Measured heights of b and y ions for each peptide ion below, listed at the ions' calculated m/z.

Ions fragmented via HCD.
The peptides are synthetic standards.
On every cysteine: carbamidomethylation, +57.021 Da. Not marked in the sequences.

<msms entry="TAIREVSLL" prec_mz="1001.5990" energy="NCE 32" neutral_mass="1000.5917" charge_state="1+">
<MZ>173.092 286.176 442.277 571.320 670.388 716.430 757.420 829.514 870.504 900.551</MZ>
<relInt>173 222 802 420 309 259 432 148 1000 198</relInt>
<ann>"b2" "b3" "b4" "b5" "b6" "y6" "b7" "y7" "b8" "y8"</ann>
</msms>

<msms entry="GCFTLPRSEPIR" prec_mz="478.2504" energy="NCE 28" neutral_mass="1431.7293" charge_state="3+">
<MZ>175.119 218.059 385.256 427.746 484.288 534.812 608.346</MZ>
<relInt>30 120 30 100 70 350 1000</relInt>
<ann>"y1" "b2" "y3" "y7^2" "y8^2" "y9^2" "y10^2"</ann>
</msms>

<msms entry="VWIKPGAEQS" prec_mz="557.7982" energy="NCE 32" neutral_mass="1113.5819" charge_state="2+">
<MZ>106.050 234.108 286.155 399.239 588.262 716.357 829.441 881.488 1015.521</MZ>
<relInt>60 80 800 80 1000 470 690 170 140</relInt>
<ann>"y1" "y2" "b2" "b3" "y6" "y7" "y8" "b8" "y9"</ann>
</msms>